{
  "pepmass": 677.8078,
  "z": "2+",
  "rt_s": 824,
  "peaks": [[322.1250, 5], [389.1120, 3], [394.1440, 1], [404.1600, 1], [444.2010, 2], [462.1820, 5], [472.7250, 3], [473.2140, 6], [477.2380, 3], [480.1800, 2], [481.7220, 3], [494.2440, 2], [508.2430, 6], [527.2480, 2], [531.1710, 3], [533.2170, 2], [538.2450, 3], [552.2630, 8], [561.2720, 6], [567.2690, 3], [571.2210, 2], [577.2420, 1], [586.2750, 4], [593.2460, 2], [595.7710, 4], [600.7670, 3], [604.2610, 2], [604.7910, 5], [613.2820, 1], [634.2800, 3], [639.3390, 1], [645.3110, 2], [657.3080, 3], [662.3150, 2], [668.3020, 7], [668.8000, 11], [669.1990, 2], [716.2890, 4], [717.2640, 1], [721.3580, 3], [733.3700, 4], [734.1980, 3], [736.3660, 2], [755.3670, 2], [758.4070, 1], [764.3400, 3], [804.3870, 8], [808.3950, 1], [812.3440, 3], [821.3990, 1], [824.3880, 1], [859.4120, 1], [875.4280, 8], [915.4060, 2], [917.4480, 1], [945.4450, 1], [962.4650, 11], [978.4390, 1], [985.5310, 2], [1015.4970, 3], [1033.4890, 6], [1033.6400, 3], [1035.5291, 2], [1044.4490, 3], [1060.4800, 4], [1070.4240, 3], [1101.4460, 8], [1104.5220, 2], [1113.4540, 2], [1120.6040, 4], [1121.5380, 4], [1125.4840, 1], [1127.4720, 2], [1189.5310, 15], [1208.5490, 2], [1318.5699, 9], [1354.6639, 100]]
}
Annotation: y3 at 322.1250; y5-H2O at 462.1820; b10-H2O++ at 472.7250; b10-NH3++ at 473.2140; b11-H2O++ at 508.2430; y6-H2O at 533.2170; b12-NH3++ at 552.2630; b13-NH3++ at 595.7710; y7-H2O at 604.2610; b6 at 662.3150; prec-H2O++ at 668.8000; y9 at 764.3400; b8 at 804.3870; b9 at 875.4280; b10-NH3 at 945.4450; b10 at 962.4650; b11-H2O at 1015.4970; b11 at 1033.4890; y12 at 1113.4540; b13-H2O at 1189.5310
Call: [Acetyl]-KASFDAAAASASSE
Confidence: 70%

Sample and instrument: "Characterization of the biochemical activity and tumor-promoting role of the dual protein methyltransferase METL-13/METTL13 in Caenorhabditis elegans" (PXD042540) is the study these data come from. The sample material stems from Caenorhabditis elegans. The sample was digested using Glu-C.